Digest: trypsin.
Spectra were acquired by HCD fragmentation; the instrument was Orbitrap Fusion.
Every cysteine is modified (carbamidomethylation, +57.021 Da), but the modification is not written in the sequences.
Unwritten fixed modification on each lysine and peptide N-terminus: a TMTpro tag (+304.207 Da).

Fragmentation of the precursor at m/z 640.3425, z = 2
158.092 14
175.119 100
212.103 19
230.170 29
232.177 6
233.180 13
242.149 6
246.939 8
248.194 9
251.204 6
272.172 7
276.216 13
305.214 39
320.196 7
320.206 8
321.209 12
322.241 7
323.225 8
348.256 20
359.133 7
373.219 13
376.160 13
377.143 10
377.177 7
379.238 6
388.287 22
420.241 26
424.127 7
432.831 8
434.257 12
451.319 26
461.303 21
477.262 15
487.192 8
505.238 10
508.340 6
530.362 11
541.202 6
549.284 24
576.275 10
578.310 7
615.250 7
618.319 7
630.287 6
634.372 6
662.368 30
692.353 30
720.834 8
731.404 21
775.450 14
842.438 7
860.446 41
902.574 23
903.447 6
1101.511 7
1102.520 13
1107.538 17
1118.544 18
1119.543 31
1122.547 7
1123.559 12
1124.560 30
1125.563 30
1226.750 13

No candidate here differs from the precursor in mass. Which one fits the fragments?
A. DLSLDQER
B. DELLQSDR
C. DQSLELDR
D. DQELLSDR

It's B: DELLQSDR. Matched b and y fragment ions: 3 for A, 10 for B, 3 for C and 4 for D.

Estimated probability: 0.99
Peak identities: 158.092 = y1-NH3, 175.119 = y1, 305.214 = intact tag, 377.177 = y3, 420.241 = b1, 505.238 = y4, 549.284 = b2, 618.319 = y5, 634.372 = a3, 662.368 = b3, 731.404 = y6, 775.450 = b4, 842.438 = y7-H2O, 860.446 = y7